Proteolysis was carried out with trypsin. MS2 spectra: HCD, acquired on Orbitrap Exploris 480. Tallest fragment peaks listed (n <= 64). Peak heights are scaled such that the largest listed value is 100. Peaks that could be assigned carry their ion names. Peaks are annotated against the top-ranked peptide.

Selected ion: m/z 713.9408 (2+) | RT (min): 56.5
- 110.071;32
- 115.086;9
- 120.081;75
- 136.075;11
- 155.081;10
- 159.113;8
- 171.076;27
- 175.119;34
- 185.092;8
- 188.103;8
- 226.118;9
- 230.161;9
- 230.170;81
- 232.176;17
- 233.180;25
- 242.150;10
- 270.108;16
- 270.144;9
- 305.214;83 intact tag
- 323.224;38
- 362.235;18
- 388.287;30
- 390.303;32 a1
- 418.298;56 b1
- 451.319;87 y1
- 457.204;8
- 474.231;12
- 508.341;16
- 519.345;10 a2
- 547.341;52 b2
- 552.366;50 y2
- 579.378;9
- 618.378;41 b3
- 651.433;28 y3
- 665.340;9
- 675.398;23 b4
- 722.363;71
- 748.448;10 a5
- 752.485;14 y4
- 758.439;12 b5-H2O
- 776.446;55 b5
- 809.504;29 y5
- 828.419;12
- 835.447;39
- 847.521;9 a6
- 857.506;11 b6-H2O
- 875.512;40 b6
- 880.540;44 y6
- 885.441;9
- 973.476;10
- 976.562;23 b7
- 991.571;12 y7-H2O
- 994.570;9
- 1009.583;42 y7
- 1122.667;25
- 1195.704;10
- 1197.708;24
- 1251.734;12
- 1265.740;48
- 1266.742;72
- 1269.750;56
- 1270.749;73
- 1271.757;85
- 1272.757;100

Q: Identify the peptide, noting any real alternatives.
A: [TMTpro]-LEAGTVTK[TMTpro]
Posterior probability: 99%

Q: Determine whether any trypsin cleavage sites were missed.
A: None were missed.

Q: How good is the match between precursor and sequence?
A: Taking 713.9417 as the calculated m/z, the error equals -1.2 ppm.

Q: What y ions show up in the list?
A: y1, y2, y3, y4, y5, y6 and y7.

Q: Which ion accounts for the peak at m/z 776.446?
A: m/z: 776.446 | Ion: b5 | Description: the first 5 residues (LEAGT), charge 1+